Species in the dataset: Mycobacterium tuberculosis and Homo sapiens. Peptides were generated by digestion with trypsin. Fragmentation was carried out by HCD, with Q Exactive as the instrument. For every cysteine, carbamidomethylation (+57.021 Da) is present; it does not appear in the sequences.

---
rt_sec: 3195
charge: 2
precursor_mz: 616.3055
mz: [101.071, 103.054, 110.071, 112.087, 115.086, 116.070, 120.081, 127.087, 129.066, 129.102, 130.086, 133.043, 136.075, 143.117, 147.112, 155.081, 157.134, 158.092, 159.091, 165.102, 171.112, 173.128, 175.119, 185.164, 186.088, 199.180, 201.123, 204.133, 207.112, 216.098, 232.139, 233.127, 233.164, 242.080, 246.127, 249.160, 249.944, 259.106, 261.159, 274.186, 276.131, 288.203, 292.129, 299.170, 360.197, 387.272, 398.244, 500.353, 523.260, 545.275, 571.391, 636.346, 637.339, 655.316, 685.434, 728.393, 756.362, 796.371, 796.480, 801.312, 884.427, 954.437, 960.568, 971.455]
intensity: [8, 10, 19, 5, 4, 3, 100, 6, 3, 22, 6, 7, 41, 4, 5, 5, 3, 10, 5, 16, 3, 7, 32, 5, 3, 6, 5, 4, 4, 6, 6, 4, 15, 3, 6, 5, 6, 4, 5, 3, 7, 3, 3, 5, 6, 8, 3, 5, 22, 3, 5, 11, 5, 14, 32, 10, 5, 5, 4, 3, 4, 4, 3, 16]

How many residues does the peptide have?
The peptide has 10 residues.

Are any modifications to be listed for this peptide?
Negative.

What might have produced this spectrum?
- FLSQTPYGYR: high, 99%

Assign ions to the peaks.
y1 175.119; y5 655.316; y6 756.362; y7 884.427; y8 971.455; b2 261.159; y1-17 158.092; y8-17 954.437; a2 233.164; int(LS-28) 173.128; int(LS) 201.123; int(SQ) 216.098; imm. Q 101.071; imm. R-17 112.087; imm. F 120.081; imm. Y 136.075

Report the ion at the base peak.
The peak at m/z 120.081 is assigned to imm. F, which represents the immonium ion of phenylalanine.

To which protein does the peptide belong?
Glutaminyl-peptide cyclotransferase (QPCT, Q16769, Homo sapiens), residues 109 to 118.

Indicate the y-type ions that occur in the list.
y1, y5, y6, y7 and y8.

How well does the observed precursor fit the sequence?
The mass error is -5.6 ppm, as the calculated m/z is 616.3089.